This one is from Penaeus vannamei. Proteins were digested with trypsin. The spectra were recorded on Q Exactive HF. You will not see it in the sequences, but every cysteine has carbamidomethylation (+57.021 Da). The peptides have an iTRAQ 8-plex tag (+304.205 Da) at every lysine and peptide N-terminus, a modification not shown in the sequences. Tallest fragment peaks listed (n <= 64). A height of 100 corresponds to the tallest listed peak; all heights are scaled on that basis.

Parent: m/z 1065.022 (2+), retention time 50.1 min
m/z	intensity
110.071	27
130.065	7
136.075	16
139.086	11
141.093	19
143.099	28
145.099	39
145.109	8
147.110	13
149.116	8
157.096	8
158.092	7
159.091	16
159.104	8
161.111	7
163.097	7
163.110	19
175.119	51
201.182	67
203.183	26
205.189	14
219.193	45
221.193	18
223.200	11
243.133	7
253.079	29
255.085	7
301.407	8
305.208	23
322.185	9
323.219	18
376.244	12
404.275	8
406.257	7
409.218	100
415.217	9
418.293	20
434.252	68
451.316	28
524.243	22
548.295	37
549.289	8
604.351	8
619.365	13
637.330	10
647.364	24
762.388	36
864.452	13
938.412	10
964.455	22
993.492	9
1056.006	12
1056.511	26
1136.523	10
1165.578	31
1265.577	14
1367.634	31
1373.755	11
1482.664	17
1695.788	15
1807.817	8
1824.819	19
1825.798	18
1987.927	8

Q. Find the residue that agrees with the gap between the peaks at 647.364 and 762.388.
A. Gap: 115.024 | Match: aspartate (D) | Residue mass: 115.027

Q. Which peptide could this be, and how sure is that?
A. ENVDSDTAEQVIDSFR
Posterior probability: 99%

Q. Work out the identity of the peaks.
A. y_1 at 175.12, y_2 at 322.19, y_3 at 409.22, y_4 at 524.24, y_5 at 637.33, y_7 at 864.45, y_8 at 993.49, y_10 at 1165.58, y_12 at 1367.63, y_13 at 1482.66, y_15 at 1695.79, b_1 at 434.25, b_2 at 548.30, b_3 at 647.36, b_4 at 762.39, b_6 at 964.46, b_8 at 1136.52, b_9 at 1265.58, b_14 at 1807.82, y_1-NH3 at 158.09, a_1 at 406.26, a_3 at 619.37, precursor-H2O(2+) at 1056.01, precursor-NH3(2+) at 1056.51, internal-VIDS at 415.22, whole tag at 305.21

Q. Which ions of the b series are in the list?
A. b1, b2, b3, b4, b6, b8, b9 and b14.

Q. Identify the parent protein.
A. Alpha-actinin, sarcomeric (C7M84_009022, A0A3R7SS49), residues 134 to 149.

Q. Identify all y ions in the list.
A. y1, y2, y3, y4, y5, y7, y8, y10, y12, y13 and y15.